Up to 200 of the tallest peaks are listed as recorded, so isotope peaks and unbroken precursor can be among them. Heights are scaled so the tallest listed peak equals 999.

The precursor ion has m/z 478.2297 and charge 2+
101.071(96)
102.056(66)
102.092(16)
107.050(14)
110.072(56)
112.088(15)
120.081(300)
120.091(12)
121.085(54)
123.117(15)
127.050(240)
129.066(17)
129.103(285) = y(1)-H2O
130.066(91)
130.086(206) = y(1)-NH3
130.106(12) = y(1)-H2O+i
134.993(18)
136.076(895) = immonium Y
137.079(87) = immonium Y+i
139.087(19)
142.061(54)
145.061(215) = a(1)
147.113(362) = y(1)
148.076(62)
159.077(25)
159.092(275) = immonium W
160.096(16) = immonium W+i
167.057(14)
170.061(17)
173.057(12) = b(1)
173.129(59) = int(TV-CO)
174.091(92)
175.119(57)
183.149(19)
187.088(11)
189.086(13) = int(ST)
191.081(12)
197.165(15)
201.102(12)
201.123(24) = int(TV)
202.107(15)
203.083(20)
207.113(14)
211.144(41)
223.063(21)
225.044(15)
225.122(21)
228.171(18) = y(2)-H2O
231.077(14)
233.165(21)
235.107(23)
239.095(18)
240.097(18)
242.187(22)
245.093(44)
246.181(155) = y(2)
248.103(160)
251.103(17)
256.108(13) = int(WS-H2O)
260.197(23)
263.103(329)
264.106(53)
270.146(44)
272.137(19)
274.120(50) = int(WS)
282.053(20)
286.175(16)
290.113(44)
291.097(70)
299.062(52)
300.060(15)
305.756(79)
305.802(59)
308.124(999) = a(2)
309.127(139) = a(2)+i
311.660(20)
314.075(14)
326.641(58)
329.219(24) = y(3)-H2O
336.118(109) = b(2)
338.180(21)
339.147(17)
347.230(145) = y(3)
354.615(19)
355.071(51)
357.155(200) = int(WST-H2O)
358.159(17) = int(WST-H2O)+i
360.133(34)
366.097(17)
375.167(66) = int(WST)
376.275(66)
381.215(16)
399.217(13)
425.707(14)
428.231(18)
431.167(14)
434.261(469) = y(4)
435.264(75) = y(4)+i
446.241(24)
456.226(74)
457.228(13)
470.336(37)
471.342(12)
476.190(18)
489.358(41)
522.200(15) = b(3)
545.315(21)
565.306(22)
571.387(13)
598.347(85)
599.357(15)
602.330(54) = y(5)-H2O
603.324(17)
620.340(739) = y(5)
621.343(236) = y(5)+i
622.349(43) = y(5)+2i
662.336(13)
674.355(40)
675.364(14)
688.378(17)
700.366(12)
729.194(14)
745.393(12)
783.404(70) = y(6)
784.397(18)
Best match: (cam)-DYWSTVK
Confidence: 75%
Not ruled out: D(cam)YWSTVK (15%)
Same sequence; the site is what is uncertain.
Organism: Homo sapiens

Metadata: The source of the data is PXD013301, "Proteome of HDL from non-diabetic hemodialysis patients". The biological source of the sample is Homo sapiens. Experimental condition: material: HDL from plasma; clinical group: healthy control (potential kidney donor). Proteolysis was carried out with trypsin. The experiment used Q Exactive as its mass spectrometer.